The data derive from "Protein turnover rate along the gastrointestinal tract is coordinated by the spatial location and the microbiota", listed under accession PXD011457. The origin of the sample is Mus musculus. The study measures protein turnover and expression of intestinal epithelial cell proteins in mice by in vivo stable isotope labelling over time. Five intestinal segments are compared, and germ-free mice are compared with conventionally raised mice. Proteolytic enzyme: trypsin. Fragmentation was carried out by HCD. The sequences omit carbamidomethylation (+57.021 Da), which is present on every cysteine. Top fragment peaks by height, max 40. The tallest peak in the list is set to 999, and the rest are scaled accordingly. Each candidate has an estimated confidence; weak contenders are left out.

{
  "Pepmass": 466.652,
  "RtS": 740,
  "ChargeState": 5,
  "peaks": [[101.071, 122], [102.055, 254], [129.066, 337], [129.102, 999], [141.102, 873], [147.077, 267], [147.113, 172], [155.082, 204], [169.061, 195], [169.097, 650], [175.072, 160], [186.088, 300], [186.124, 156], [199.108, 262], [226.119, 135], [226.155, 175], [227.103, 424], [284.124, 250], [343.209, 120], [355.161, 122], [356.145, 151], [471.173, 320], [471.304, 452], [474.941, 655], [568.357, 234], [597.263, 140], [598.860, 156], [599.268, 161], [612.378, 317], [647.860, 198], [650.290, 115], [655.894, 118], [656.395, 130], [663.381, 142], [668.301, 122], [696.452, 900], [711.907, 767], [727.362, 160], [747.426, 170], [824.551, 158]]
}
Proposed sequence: GQAGPEGAAPAPEEDKKPKPARK
Estimated probability: 0.99
Modifications: none; Molecular formula: C100H165N31O33; Calculated mass: 2328.2186 Da; Backbone bonds with an ion: 11 of 22; Source protein: Hypoxia up-regulated protein 1 (Hyou1, Q9JKR6); Protein positions: 670-692; Organism: Mus musculus; Order not shown by the fragments: G1-Q2, A3-G7, A9-P10, E14-K16, P18-K19, P20-R22
What each peak is: [(101.071, "immonium Q"), (102.055, "immonium E"), (129.102, "y1-H2O"), (147.113, "y1"), (169.061, "b2-NH3"), (186.088, "b2"), (226.119, "int(AGP)"), (284.124, "int(GPE)"), (355.161, "int(AGPE)"), (356.145, "int(PEE)"), (471.173, "int(PEED)"), (471.304, "y4"), (474.941, "y12+++"), (597.263, "b7"), (598.860, "y10++"), (599.268, "int(PEEDK)"), (650.290, "b8-H2O"), (663.381, "y11++"), (668.301, "b8"), (696.452, "y6"), (711.907, "y12++"), (727.362, "int(PEEDKK)"), (747.426, "y13++"), (824.551, "y7")]